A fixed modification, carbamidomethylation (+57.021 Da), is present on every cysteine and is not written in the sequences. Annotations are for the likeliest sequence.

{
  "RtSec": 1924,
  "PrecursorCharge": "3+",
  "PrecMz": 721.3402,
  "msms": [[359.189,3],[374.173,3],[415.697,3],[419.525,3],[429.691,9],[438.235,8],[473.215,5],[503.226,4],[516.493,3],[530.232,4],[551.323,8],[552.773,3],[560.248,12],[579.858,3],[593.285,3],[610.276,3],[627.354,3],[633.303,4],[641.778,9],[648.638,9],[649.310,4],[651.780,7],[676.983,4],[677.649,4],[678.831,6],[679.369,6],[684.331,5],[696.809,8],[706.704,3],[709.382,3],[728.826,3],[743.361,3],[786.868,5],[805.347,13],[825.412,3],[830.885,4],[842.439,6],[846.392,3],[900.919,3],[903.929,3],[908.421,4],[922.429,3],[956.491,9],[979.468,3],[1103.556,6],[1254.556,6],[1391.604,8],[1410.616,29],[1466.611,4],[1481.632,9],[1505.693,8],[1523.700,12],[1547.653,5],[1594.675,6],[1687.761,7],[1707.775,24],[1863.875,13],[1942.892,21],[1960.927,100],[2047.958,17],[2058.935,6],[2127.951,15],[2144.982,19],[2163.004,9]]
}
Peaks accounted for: y3 438.235, y4 551.323, y5 679.369, y6 842.439, y7 956.491, y8 1103.556, y13 1707.775, y14++ 903.929, y15 1863.875, y16 1960.927, y17 2047.958, b10++ 530.232, y6-NH3 825.412, b12-H2O++ 651.780, b13-NH3 1466.611, b14-NH3 1594.675
Possible sequences:
- NSPGVHSQHDFNYQLYQK	very high
PTMs: none; Chemical formula: C96H136N28O30; Theoretical neutral mass: 2160.9977 Da; Mass error: +0.5 ppm; Precursor neutral mass: 2160.999 Da; Order taken from the database: H6-D10, Y16-K18

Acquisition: Proteolysis: trypsin. The data come from timsTOF Pro.